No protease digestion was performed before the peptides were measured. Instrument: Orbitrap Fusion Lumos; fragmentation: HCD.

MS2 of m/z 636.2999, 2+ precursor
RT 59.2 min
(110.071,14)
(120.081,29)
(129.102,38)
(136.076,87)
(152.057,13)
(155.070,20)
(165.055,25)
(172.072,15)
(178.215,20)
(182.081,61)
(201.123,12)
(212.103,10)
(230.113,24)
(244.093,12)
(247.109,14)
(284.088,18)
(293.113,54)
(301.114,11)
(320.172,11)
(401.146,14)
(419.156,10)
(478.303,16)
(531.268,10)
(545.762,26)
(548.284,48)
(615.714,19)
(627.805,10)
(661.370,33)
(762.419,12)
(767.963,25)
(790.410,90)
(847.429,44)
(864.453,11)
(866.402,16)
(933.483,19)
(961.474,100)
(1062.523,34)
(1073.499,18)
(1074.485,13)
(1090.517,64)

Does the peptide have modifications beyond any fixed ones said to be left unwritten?
None to report.

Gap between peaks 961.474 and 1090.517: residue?
A difference of 129.043 is observed; it matches glutamate (E), residue mass 129.043.

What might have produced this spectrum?
YRLDLEGNEY
Probability: 99%

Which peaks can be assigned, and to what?
  182.081 y1 +Y
  320.172 b2 +YR
  548.284 b4 +LD
  661.370 b5 +L
  790.410 b6 +E
  847.429 b7 +G
  961.474 b8 +N
  1090.517 b9 +E
  545.762 b9(2+)
  293.113 y2-H2O
  1073.499 b9-NH3
  762.419 a6
  933.483 a8
  1062.523 a9
  172.072 GN internal
  244.093 NE internal
  301.114 EGN internal
  136.076 imm Y

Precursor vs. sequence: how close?
The calculated m/z equals 636.2988; accordingly, the error equals +1.8 ppm.